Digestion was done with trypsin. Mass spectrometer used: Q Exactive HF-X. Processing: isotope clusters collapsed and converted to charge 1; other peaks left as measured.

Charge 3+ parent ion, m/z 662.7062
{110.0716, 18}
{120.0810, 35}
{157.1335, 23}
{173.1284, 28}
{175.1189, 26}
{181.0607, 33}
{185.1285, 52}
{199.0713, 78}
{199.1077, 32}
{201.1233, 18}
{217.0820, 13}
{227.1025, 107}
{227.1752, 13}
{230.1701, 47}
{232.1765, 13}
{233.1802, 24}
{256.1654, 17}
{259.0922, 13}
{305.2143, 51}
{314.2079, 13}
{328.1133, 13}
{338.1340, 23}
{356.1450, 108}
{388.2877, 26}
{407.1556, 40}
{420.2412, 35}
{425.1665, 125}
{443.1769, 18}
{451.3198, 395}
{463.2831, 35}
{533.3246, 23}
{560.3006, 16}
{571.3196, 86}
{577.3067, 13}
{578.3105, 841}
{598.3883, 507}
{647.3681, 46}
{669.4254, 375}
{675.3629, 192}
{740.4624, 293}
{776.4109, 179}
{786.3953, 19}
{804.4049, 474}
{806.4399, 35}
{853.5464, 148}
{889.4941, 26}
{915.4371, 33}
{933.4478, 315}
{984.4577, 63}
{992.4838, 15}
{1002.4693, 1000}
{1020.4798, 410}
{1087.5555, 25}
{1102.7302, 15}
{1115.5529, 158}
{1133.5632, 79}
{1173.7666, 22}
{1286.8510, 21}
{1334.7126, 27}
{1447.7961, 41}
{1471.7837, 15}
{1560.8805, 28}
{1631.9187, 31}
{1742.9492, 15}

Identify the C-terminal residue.
The residue is lysine (K).

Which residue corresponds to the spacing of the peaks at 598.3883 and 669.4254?
The observed gap, 71.0371, agrees with the residue mass of alanine (A), 71.0371.

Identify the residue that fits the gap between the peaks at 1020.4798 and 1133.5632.
Here the gap is 113.0834, a match for leucine or isoleucine (L/I) with its residue mass of 113.0841.

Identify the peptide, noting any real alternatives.
#1 (+304.21)-GTDPEESILAAFK(+304.21) 99%

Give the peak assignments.
451.3198 is y1, 598.3883 is y2, 669.4254 is y3, 740.4624 is y4, 853.5464 is y5, 463.2831 is b2, 578.3105 is b3, 675.3629 is b4, 804.4049 is b5, 933.4478 is b6, 1020.4798 is b7, 1133.5632 is b8, 647.3681 is y9-H2O 2+, 560.3006 is b3-H2O, 786.3953 is b5-H2O, 915.4371 is b6-H2O, 1002.4693 is b7-H2O, 1115.5529 is b8-H2O, 776.4109 is a5, 992.4838 is a7, 157.1335 is int. LA-CO, 173.1284 is int. SI-CO, 185.1285 is int. LA, 199.0713 is int. TD-H2O, 199.1077 is int. PE-CO, 201.1233 is int. SI, 217.0820 is int. TD, 227.1025 is int. PE, 227.1752 is int. IL, 256.1654 is int. LAA, 259.0922 is int. EE, 314.2079 is int. SIL, 338.1340 is int. PEE-H2O, 356.1450 is int. PEE, 443.1769 is int. TDPE, 120.0810 is immonium F, 305.2143 is intact tag

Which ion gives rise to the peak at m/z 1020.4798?
The ion b7 gives the peak at m/z 1020.4798; it corresponds to the first 7 residues (GTDPEES), charge 1+.